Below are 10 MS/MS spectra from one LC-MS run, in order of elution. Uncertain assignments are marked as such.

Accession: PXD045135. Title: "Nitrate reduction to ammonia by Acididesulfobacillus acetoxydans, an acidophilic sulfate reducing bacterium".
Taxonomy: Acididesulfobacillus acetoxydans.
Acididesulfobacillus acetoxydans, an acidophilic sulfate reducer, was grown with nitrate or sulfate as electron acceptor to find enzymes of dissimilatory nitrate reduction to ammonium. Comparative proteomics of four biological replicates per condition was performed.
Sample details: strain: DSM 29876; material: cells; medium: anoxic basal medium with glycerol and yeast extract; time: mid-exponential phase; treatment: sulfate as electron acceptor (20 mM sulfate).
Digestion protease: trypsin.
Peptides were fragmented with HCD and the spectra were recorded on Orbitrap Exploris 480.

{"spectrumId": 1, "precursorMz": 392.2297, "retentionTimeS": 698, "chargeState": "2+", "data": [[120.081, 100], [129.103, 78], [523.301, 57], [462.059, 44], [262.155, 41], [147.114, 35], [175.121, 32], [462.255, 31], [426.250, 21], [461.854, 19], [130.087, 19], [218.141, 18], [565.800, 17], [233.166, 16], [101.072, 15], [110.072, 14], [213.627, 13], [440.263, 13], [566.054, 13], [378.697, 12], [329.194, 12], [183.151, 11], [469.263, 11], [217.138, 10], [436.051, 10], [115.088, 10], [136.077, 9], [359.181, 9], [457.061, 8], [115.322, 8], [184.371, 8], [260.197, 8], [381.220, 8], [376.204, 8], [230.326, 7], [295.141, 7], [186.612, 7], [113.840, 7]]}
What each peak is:
- 175.12: y1
- 329.19: y3
- 426.25: y4
- 213.63: y4 2+
- 523.30: y5
- 262.16: y5 2+
- 233.17: a2
- 120.08: imm(F)
Ranked matches:
1) IFPPPGR (fair)

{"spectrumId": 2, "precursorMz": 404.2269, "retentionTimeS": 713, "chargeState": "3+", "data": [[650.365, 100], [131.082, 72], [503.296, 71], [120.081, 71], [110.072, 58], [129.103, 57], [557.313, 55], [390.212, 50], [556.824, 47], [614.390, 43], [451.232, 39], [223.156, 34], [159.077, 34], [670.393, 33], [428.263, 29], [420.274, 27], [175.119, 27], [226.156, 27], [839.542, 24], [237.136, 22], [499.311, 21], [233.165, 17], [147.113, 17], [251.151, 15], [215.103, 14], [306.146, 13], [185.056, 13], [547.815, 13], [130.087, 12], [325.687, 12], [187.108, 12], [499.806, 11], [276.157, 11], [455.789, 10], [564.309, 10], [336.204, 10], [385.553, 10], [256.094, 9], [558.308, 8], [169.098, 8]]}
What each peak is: no ion series assigned
Ranked matches: unassigned

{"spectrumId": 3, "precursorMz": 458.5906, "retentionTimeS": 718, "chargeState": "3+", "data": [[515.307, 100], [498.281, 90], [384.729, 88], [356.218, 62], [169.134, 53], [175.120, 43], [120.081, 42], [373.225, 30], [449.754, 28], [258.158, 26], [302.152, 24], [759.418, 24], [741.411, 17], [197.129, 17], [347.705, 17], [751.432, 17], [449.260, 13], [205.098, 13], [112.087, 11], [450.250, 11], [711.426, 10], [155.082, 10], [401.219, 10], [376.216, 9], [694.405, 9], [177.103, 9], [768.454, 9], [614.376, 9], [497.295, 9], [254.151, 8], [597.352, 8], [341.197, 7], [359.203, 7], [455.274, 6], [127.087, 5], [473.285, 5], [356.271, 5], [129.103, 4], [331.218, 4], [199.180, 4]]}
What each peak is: no ion series assigned
Ranked matches: no confident match

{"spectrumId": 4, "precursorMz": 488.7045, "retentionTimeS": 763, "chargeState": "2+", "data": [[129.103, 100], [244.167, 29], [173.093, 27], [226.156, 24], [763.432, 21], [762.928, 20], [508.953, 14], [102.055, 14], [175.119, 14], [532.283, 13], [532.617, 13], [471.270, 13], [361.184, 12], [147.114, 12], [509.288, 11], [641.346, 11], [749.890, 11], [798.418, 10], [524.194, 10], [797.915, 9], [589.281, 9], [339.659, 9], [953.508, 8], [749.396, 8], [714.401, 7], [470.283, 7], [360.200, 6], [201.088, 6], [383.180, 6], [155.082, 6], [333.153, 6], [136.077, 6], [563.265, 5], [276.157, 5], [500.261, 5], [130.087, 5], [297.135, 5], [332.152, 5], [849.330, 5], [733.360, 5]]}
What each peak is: no ion series assigned
Ranked matches: not identified

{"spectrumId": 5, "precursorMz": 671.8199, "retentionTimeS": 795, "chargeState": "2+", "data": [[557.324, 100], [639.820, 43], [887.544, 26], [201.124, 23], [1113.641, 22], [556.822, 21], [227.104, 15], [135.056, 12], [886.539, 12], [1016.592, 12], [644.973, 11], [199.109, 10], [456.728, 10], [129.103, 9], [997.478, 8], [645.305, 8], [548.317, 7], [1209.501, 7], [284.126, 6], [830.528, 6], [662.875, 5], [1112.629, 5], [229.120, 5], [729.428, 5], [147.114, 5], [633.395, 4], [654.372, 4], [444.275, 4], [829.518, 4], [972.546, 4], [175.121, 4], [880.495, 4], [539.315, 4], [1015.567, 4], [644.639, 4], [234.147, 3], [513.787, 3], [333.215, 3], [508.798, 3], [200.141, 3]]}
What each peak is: no ion series assigned
Ranked matches: unidentified
Several fragments fit a peptide of similar m/z: DIPEGPVTAKVSK, 2+, precursor 670.88. Ions: y1 147.11, b2 229.12, y2 234.15, y3 333.22, y6 633.40, y8 829.52, y9 886.54, y11 1112.63

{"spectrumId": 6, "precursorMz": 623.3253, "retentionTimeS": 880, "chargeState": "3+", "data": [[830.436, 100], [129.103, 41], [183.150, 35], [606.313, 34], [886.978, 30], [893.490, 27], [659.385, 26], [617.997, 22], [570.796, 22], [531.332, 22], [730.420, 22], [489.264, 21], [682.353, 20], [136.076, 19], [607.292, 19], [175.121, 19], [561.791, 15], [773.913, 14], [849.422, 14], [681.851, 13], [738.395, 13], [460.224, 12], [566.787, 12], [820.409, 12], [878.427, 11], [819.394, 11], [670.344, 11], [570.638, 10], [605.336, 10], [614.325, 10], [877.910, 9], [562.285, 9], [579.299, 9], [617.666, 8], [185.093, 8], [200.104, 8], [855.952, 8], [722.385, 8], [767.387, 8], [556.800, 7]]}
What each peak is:
- 175.12: y1
- 681.85: y11 2+
- 738.40: y12 2+
- 773.91: y13 2+
- 570.64: y14 3+
- 136.08: imm(Y)
- 682.35: y11 2+ 13C
Ranked matches:
1) GTYALMGRPGFEEKRR (good)
Elemental formula: C81H130N26O23S
Precursor error: +1.0 ppm
Protein match: Glucose-6-phosphate isomerase (pgi, A0A8S0XBH7)
Position in protein: 441-456
Species: Acididesulfobacillus acetoxydans

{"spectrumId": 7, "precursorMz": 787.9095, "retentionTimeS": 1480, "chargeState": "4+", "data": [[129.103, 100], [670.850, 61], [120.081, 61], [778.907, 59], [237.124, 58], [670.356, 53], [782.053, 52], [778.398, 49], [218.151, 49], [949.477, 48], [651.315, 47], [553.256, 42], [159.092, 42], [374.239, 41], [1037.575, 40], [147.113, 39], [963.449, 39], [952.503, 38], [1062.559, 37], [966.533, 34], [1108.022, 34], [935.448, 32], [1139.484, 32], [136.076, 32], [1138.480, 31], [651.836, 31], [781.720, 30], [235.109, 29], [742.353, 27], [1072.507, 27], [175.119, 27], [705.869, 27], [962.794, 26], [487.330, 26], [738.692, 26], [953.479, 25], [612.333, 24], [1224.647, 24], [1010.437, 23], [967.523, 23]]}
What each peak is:
- 147.11: y1
- 218.15: y2
- 553.26: b10 2+
- 651.32: b12 2+
- 129.10: y1-H2O
Ranked matches:
1) MVNIAMHGHNPVLSEMVVAAARK(ac)MTAEAK (tentative)
Probably mixed in: FSEKNESGMQWADQHVIGVAK, 3+, precursor 787.72. Ions: b2 235.11, y4 374.24, y9 966.53, y10 1037.58, b10 1138.48

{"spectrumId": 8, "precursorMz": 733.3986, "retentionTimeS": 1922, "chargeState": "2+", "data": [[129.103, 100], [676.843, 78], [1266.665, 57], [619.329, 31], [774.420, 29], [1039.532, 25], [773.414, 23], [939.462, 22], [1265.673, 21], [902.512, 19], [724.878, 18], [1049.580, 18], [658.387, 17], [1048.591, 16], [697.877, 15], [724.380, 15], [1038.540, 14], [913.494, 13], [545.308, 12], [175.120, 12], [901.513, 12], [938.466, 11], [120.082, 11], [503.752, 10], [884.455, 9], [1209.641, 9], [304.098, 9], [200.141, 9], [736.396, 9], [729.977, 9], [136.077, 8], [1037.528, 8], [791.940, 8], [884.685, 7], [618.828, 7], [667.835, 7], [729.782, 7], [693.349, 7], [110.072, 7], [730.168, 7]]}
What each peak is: no ion series assigned
Ranked matches: no confident match

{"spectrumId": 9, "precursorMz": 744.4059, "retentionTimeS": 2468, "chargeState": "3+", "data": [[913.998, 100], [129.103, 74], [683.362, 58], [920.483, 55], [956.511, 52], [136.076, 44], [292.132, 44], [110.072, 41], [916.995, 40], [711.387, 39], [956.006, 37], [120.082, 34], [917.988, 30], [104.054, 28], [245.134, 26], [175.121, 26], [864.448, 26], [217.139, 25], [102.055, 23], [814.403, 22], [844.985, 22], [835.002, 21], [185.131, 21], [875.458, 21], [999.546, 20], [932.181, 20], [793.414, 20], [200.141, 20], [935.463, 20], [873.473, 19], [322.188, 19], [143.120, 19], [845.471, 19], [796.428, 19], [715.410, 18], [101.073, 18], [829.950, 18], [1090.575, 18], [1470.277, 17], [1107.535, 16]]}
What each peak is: no ion series assigned
Ranked matches: unidentified

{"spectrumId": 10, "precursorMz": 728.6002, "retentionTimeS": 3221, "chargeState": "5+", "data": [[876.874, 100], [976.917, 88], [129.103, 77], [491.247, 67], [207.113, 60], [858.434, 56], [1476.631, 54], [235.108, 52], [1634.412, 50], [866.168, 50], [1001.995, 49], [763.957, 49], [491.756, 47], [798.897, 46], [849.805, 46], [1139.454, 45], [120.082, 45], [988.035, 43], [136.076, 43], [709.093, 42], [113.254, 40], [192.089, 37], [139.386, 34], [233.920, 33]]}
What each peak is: no ion series assigned
Ranked matches: unidentified